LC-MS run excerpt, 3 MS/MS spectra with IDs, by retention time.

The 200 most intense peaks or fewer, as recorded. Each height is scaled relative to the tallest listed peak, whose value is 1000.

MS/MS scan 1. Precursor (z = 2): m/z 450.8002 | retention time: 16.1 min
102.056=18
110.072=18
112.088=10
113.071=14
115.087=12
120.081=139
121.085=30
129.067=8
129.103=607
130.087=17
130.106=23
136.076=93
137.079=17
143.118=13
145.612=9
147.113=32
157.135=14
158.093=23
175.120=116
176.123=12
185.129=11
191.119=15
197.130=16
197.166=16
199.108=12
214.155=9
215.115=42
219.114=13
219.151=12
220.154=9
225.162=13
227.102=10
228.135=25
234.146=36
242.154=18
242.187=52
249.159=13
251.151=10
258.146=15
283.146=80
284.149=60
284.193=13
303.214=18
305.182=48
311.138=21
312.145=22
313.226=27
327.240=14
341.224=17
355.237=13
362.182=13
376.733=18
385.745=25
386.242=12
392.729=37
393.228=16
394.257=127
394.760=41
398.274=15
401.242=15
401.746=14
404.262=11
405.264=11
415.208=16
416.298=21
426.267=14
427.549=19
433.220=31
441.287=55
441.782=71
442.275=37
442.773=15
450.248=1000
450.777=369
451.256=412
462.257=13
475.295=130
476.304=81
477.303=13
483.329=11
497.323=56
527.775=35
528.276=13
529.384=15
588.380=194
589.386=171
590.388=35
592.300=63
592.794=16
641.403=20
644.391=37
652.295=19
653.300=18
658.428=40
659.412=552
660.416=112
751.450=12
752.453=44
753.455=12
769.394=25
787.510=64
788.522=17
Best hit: LKALGLASK
How sure: secure, 99%
Modified residues: none
Calculated monoisotopic mass: 899.5804 Da
Mass error: +6.0 ppm
Intensity explained: 35%
Observed mass: 899.586 Da
Identified fragments: 129.103 y1-H2O | 130.087 y1-NH3 | 130.106 y1-H2O iso1 | 147.113 y1 | 225.162 b2-NH3 | 234.146 y2 | 242.187 b2 | 305.182 y3 | 313.226 b3 | 355.237 int ALGL | 385.745 y8-NH3++ | 394.257 y8++ | 394.760 y8++ iso1 | 401.242 y4-NH3 | 475.295 y5 | 483.329 b5 | 588.380 y6 | 641.403 y7-H2O | 659.412 y7 | 660.416 y7 iso1 | 787.510 y8

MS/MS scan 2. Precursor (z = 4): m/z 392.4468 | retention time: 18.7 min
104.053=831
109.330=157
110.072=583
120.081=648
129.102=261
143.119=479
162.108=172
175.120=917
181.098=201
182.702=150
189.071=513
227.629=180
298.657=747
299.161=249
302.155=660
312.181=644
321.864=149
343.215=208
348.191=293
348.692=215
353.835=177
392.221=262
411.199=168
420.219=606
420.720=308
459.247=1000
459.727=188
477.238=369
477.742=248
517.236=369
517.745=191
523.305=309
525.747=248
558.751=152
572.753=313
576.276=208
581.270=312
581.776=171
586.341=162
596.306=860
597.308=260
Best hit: MGIPTNNGSVHFHR
How sure: secure, 99%
Modified residues: none
Calculated monoisotopic mass: 1565.7521 Da
Mass error: +3.8 ppm
Intensity explained: 69%
Observed mass: 1565.758 Da
Identified fragments: 104.053 immonium M | 110.072 immonium H | 120.081 immonium F | 175.120 y1 | 189.071 b2 | 298.657 y4++ | 299.161 y4++ iso1 | 302.155 b3 | 312.181 y2 | 348.191 y5++ | 348.692 y5++ iso1 | 420.219 y7++ | 420.720 y7++ iso1 | 459.247 y3 | 477.238 y8++ | 477.742 y8++ iso1 | 525.747 y9-NH3++ | 576.276 y10-NH3++ | 596.306 y4 | 597.308 y4 iso1

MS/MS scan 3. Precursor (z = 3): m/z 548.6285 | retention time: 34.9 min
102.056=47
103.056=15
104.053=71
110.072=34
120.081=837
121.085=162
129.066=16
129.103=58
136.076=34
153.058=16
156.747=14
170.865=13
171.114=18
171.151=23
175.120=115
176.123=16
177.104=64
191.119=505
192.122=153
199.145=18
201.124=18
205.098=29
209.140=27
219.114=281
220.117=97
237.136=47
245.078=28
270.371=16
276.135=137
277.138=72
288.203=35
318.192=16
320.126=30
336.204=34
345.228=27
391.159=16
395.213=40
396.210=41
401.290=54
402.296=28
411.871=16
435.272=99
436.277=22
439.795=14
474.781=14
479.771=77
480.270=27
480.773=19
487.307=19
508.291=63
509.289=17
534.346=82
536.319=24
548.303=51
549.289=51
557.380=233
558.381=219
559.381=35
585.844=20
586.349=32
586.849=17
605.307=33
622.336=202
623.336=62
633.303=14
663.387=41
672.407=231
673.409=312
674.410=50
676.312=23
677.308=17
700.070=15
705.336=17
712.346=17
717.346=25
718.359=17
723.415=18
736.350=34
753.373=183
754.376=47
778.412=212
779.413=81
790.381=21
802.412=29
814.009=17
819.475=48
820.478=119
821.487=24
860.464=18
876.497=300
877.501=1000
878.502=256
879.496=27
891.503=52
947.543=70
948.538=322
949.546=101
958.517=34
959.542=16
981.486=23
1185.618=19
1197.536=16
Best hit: HVVVVEDIMNYAVR
How sure: secure, 99%
Modified residues: none
Calculated monoisotopic mass: 1642.8501 Da
Mass error: +8.2 ppm
Intensity explained: 20%
Observed mass: 1642.864 Da
Identified fragments: 102.056 immonium E | 104.053 immonium M | 110.072 immonium H | 136.076 immonium Y | 175.120 y1 | 176.123 y1 iso1 | 209.140 a2 | 237.136 b2 | 318.192 b3-H2O | 336.204 b3 | 345.228 y3 | 435.272 b4 | 436.277 b4 iso1 | 508.291 y4 | 534.346 b5 | 605.307 y10++ | 622.336 y5 | 623.336 y5 iso1 | 663.387 b6 | 736.350 y6-NH3 | 753.373 y6 | 754.376 y6 iso1 | 778.412 b7 | 779.413 b7 iso1 | 891.503 b8 | 981.486 y8
Probable co-eluting peptide: FAGFDGVIIR (2+, m/z 547.81): 219.114 b2 | 276.135 b3 | 288.203 y2 | 401.290 y3 | 557.380 y5 | 672.407 y6 | 819.475 y7 | 876.497 y8 | 947.543 y9

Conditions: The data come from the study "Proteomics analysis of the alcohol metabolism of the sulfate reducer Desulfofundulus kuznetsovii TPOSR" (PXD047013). This one is from Desulfofundulus sp. TPOSR. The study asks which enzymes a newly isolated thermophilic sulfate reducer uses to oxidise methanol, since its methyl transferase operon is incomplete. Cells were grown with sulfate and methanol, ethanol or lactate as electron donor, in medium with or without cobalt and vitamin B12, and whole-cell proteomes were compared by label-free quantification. The sample: strain: TPOSR (DSM 110707); genome: GCF_011393055.1; material: cells; treatment: lactate (20 mM) as electron donor; time: mid-exponential phase. Protein digestion was performed with trypsin. MS/MS on Orbitrap Exploris 480, fragmentation by HCD.